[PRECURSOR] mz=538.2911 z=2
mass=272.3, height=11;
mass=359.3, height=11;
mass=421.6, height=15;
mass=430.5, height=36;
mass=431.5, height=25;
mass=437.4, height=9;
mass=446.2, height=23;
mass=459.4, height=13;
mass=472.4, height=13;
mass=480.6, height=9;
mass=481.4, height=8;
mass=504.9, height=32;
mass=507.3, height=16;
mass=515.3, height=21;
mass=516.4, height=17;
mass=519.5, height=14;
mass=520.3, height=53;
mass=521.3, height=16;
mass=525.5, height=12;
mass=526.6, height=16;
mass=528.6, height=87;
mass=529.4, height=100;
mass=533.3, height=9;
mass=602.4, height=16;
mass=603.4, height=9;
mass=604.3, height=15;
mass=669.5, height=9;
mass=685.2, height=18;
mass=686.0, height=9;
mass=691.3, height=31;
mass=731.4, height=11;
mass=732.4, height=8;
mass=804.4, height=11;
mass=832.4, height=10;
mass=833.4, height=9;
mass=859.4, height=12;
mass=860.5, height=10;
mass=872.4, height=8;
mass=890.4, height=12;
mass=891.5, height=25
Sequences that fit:
* ALSISASSSPR | 99%
Precursor mass error: +0.7 ppm
Explained intensity: 36%
Cleavages seen: 6 of 10
Taxon: Magallana gigas
Observed mass: 1074.568 Da
Stretches of unproven order: A1-L2, S3-I4, S9-R11
Identified fragments:
y3+ +SPR: 359.3
y4+ +S: 446.2
y5+ +S: 533.3
y6+ +A: 604.3
y7+ +S: 691.3
y9+ +SI: 891.5
b5+: 472.4
a7+: 602.4
y2+ or b3+: 272.3
y5-H2O+ or a6+: 515.3
y8+ or b9+: 804.4
precursor-H2O++: 529.4

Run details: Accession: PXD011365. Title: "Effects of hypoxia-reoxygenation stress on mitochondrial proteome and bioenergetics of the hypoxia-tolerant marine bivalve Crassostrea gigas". Source organism: Magallana gigas. Conditions of this sample: material: gill mitochondria; extract: phosphoprotein-enriched mitochondrial proteins. The peptides come from proteins digested with trypsin. The fragment scans are low resolution (about ±0.5 m/z).